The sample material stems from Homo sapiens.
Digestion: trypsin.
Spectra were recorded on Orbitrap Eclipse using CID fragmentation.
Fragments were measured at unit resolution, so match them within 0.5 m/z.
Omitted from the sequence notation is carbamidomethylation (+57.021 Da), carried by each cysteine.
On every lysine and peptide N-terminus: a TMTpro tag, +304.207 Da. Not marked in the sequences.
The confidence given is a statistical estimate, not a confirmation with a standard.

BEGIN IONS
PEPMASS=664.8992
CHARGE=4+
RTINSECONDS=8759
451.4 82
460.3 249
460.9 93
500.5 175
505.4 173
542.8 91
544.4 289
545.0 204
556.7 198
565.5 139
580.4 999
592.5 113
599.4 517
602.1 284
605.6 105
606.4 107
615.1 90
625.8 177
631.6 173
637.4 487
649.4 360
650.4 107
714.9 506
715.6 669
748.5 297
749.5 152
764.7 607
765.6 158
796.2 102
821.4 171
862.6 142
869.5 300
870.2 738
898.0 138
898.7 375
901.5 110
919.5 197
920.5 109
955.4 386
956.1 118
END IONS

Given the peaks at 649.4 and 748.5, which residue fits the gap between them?
The difference is 99.1, which corresponds to valine (V), residue mass 99.1.

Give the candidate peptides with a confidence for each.
TVSGVNGPLVILDHVKFPR
Estimated confidence: firm

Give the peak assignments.
505.4 is b2 | 544.4 is y6++ | 565.5 is b9++ | 580.4 is y12+++ | 592.5 is b3 | 599.4 is y13+++ | 615.1 is b10++ | 637.4 is y14+++ | 649.4 is b4 | 650.4 is b4 13C | 714.9 is y9++ | 748.5 is b5 | 749.5 is b5 13C | 764.7 is y10++ | 821.4 is y11++ | 862.6 is b6 | 869.5 is y12++ | 898.0 is y13++ | 901.5 is b7-H2O | 919.5 is b7 | 920.5 is b7 13C | 955.4 is y14++

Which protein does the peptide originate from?
V-type proton ATPase subunit B, brain isoform (ATP6V1B2, P21281), residues 49 to 67.